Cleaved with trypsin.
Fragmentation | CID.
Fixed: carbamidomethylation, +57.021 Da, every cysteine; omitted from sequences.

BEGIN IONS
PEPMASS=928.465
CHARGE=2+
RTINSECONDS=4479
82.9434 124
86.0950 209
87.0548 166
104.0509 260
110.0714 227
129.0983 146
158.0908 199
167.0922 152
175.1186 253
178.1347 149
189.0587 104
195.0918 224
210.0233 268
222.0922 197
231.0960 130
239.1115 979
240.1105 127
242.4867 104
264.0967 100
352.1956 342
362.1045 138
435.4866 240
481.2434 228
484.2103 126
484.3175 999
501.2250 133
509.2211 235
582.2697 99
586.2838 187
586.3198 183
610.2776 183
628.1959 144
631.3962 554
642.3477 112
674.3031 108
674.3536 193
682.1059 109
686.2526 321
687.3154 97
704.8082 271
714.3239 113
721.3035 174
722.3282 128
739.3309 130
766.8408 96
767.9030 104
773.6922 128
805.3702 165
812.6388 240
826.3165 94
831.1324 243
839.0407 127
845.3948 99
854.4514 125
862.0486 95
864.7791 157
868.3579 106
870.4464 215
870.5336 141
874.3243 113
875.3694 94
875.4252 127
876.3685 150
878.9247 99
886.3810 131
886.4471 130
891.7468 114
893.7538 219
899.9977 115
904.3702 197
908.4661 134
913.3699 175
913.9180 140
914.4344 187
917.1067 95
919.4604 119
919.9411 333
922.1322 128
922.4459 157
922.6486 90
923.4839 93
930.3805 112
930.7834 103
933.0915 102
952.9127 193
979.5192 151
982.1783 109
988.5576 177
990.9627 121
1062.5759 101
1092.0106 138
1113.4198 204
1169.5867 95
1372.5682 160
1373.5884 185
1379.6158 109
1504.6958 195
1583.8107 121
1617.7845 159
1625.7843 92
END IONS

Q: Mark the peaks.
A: 175.1186 y1, 484.3175 y4, 631.3962 y5, 988.5576 y8, 1504.6958 y12, 1617.7845 y13, 239.1115 b2, 352.1956 b3, 481.2434 b4, 610.2776 b5, 739.3309 b6, 868.3579 b7, 1372.5682 b11, 158.0908 y1-NH3, 721.3035 b6-H2O, 919.4604 p-H2O++, 919.9411 p-NH3++, 86.0950 immonium L/I, 110.0714 immonium H

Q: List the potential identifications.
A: THIEEEEDELFPIVR, high

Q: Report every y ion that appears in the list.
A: y1, y4, y5, y8, y12 and y13.

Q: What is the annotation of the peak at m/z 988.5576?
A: m/z 988.5576 is assigned as y8, that is, the last 8 residues (DELFPIVR), charge 1+.

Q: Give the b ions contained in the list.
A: b2, b3, b4, b5, b6, b7 and b11.